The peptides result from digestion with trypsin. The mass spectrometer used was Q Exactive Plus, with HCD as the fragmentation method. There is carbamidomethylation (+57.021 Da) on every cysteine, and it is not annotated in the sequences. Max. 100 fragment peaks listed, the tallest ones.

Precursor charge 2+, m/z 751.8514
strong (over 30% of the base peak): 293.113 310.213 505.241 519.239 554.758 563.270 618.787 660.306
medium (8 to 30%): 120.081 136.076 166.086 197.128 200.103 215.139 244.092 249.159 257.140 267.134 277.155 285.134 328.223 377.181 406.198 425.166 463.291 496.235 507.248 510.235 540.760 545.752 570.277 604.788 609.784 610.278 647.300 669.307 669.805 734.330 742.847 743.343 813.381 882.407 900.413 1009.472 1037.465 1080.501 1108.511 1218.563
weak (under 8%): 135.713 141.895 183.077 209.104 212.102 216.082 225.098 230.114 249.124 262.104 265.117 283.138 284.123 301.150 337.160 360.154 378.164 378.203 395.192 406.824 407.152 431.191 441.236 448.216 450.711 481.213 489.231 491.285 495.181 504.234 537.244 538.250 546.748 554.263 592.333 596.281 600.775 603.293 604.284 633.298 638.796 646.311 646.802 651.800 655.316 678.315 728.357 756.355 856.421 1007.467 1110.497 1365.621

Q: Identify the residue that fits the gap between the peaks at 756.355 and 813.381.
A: The distance between the peaks is 57.026, which fits the residue mass of glycine (G), 57.021.

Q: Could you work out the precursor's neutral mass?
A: With 1.00728 as the proton mass, (m/z − 1.00728) × 2 = 1501.688 Da.

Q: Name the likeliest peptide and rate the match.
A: HFREWGSHAQTF
P(correct): 0.99

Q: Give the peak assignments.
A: 120.081 imm. F | 166.086 y1 | 200.103 int. AQ | 209.104 int. HA | 212.102 int. QT-H2O | 225.098 int. SH | 230.114 int. QT | 249.124 y2-H2O | 257.140 a2 | 267.134 y2 | 283.138 int. AQT-H2O | 285.134 b2 | 301.150 int. AQT | 337.160 int. HAQ | 377.181 y3-H2O | 378.164 y3-NH3 | 395.192 y3 | 441.236 b3 | 448.216 y4-H2O | 450.711 b7²⁺ | 510.235 b8-H2O²⁺ | 519.239 b8²⁺ | 545.752 b9-H2O²⁺ | 554.758 b9²⁺ | 570.277 b4 | 600.775 y10-H2O²⁺ | 603.293 y5 | 609.784 y10²⁺ | 610.278 b10-NH3²⁺ | 618.787 b10²⁺ | 660.306 b11-H2O²⁺ | 669.307 b11²⁺ | 669.805 b11²⁺ isotope | 742.847 precursor-H2O²⁺ | 743.343 precursor-NH3²⁺ | 756.355 b5 | 813.381 b6 | 882.407 b7-H2O | 900.413 b7 | 1009.472 a8 | 1037.465 b8 | 1108.511 b9 | 1218.563 y10 | 1365.621 y11

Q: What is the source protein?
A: Beta-crystallin A4 (CRYBA4, P11842), residues 189 to 200.

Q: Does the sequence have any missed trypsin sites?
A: 1 in total, after R3.